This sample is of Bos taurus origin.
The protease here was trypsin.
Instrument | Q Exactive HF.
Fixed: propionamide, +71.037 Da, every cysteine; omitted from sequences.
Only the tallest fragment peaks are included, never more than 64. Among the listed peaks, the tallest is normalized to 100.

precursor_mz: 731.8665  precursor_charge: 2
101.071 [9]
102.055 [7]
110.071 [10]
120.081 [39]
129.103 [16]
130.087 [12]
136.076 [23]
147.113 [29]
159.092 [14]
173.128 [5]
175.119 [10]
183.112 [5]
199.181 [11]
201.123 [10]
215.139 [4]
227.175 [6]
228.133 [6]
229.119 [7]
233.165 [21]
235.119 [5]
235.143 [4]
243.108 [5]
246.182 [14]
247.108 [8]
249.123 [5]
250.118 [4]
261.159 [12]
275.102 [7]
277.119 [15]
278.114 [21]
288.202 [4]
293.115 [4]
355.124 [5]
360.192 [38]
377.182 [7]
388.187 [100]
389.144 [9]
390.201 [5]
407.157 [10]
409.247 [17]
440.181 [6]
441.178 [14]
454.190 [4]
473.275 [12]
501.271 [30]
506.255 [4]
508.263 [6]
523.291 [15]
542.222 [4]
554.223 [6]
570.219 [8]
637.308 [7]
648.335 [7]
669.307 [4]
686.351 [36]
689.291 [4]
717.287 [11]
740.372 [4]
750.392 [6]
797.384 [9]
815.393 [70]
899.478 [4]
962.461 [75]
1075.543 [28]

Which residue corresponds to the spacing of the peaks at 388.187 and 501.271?
The peaks are 113.084 apart, matching leucine or isoleucine (L/I) with residue mass 113.084.

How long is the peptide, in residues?
Peptide length = 11 residues.

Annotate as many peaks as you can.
{"147.113": "y1 +K", "246.182": "y2 +V", "409.247": "y3 +Y", "523.291": "y4 +N", "686.351": "y5 +Y", "815.393": "y6 +E", "962.461": "y7 +F", "1075.543": "y8 +L", "275.102": "b2 +(-17.03)-QY", "388.187": "b3 +I", "501.271": "b4 +L", "648.335": "b5 +F", "129.103": "y1-H2O", "130.087": "y1-NH3", "797.384": "y6-H2O", "247.108": "a2", "360.192": "a3", "473.275": "a4", "199.181": "IL-CO internal", "227.175": "IL internal", "233.165": "LF-CO internal", "249.123": "FE-CO internal", "250.118": "YN-CO internal", "261.159": "LF internal", "277.119": "FE internal", "278.114": "YN internal", "293.115": "EY internal", "377.182": "NYV internal", "389.144": "EYN-H2O internal", "390.201": "LFE internal", "407.157": "EYN internal", "440.181": "FEY internal", "441.178": "YNY internal", "554.223": "FEYN internal", "570.219": "EYNY internal", "101.071": "imm(Q)", "102.055": "imm(E)", "120.081": "imm(F)", "136.076": "imm(Y)"}

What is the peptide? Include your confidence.
(-17.03)-QYILFEYNYVK
ID confidence: very high

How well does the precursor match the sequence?
The deviation from the calculated m/z of 731.8663 is +0.3 ppm.

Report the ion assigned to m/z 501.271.
The ion observed at m/z 501.271 is b4. It represents the first 4 residues (QYIL), charge 1+.

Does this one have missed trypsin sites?
It has none.

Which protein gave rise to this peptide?
Dipeptidyl peptidase 4 (DPP4, P81425), residues 111 to 121.